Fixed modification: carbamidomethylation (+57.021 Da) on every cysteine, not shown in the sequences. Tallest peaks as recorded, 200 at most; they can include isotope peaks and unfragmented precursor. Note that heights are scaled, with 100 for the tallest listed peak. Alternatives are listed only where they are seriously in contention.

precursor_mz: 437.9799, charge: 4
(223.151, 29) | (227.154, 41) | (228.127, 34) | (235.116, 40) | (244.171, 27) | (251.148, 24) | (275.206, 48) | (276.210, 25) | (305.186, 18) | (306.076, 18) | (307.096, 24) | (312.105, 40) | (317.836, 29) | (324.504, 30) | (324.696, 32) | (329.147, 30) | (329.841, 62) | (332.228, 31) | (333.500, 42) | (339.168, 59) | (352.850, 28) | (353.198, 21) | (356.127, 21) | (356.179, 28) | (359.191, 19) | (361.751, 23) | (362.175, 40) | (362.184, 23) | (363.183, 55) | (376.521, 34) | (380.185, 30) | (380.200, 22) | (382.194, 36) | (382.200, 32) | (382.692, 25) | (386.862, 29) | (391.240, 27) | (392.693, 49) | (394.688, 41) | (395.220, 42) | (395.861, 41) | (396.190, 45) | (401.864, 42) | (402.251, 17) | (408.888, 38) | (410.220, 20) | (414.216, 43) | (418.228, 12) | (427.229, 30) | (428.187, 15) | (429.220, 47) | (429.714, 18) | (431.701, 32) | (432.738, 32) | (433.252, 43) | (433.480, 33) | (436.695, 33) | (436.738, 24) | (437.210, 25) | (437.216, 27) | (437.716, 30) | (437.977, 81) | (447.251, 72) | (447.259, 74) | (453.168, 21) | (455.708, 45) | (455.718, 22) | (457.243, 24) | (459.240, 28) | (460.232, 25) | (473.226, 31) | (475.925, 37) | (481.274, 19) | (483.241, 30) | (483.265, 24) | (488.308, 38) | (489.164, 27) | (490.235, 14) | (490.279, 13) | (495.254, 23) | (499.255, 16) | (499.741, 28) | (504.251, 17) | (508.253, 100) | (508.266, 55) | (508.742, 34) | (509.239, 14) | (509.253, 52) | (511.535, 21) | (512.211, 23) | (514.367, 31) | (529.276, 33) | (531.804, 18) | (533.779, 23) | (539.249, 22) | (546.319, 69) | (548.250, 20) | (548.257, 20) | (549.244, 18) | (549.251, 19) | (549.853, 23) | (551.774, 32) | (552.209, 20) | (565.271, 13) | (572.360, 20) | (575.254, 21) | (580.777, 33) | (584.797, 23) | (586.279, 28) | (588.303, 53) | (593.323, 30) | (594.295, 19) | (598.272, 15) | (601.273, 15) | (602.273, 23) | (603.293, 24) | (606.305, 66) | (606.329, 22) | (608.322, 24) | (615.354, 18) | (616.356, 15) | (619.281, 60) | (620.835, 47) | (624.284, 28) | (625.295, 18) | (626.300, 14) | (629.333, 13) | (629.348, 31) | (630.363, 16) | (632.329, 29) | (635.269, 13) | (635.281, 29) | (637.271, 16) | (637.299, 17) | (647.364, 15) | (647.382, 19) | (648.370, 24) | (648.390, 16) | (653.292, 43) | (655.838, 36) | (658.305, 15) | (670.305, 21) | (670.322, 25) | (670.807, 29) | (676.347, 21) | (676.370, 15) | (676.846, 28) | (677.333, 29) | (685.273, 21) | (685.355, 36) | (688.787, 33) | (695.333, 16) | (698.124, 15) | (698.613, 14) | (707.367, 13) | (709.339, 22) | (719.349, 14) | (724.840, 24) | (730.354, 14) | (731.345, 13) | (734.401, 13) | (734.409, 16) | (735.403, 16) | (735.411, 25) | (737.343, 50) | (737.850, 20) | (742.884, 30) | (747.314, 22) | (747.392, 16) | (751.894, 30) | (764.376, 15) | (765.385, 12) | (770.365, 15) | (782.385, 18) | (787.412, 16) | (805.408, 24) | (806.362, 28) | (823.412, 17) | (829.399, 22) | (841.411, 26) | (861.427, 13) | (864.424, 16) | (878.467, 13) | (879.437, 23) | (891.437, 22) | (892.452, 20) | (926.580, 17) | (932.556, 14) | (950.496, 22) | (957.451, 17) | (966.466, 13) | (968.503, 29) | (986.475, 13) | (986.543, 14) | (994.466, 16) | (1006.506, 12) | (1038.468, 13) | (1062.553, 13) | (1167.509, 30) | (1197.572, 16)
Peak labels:
275.206	y2
332.228	y3
447.259	y4
546.319	y5
647.364	y6
734.401	y7
968.503	y9
395.220	y11+++
620.835	y12++
685.355	y13++
457.243	y13+++
251.148	b2
380.185	b3
653.292	b6
508.253	b9++
339.168	b9+++
551.774	b10++
401.864	b11+++
709.339	b13++
473.226	b13+++
359.191	y7-NH3++
427.229	y8-H2O++
950.496	y9-H2O
676.347	y13-H2O++
676.846	y13-NH3++
362.175	b3-H2O
548.250	b5-H2O
635.281	b6-H2O
382.194	b7-H2O++
499.255	b9-H2O++
499.741	b9-NH3++
223.151	a2
625.295	a6
433.480	prec-H2O++++
437.977	prec++++
382.692	b7-H2O++ 13C
626.300	a6 13C
Peptide matches:
1) HLEEGSKPHSTVDGKK	99%
Elemental formula: C74H121N23O26; Precursor mass error: +3.0 ppm; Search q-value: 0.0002; Protein match: 2-amino-3-ketobutyrate coenzyme A ligase (NEF87_000165, A0ABY6HKG1); Protein's organism: Candidatus Lokiarchaeum; Neutral mass: 1747.890 Da

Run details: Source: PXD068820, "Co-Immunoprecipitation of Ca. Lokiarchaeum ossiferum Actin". The origin of the sample is Candidatus Lokiarchaeum ossiferum. Proteins were subjected to digestion with trypsin. Instrument | timsTOF HT.